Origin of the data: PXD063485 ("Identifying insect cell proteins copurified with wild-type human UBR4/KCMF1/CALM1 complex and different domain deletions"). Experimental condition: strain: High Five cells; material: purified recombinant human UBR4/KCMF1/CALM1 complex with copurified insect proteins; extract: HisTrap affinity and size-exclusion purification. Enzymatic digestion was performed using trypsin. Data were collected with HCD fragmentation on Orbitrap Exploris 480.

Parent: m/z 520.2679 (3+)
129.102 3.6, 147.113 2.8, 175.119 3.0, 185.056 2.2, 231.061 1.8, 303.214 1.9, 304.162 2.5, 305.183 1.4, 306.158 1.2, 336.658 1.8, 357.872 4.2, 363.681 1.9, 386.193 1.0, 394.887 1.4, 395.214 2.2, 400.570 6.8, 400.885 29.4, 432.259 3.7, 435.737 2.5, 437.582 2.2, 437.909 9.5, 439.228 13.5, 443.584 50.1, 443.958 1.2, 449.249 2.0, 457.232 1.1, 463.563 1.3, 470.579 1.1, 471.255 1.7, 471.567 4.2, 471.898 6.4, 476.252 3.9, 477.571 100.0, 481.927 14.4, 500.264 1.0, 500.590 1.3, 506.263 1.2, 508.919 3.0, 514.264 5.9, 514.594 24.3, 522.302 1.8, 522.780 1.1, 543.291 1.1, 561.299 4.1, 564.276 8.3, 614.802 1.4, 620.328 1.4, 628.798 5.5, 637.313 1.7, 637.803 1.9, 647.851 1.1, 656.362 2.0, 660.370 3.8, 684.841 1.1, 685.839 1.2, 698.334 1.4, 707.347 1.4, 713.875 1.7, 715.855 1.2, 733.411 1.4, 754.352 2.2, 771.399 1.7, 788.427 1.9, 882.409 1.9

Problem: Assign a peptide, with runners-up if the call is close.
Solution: DDERRVQVEERK
Confidence: very high

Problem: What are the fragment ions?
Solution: y_1 (147.113) | y_2 (303.214) | y_3 (432.259) | y_4 (561.299) | y_5 (660.370) | y_6 (788.427) | y_8++ (522.302) | y_9+++ (400.570) | y_10+++ (443.584) | y_11+++ (481.927) | b_2 (231.061) | b_5++ (336.658) | b_6++ (386.193) | b_9++ (564.276) | b_10++ (628.798) | y_1-H2O (129.102) | y_4-H2O (543.291) | y_6-NH3 (771.399) | y_7-NH3++ (435.737) | y_10-NH3++ (656.362) | y_11-NH3++ (713.875) | b_6-NH3 (754.352) | b_7-NH3 (882.409) | b_11-NH3++ (698.334) | prec-H2O+++ (514.264) | prec-NH3+++ (514.594)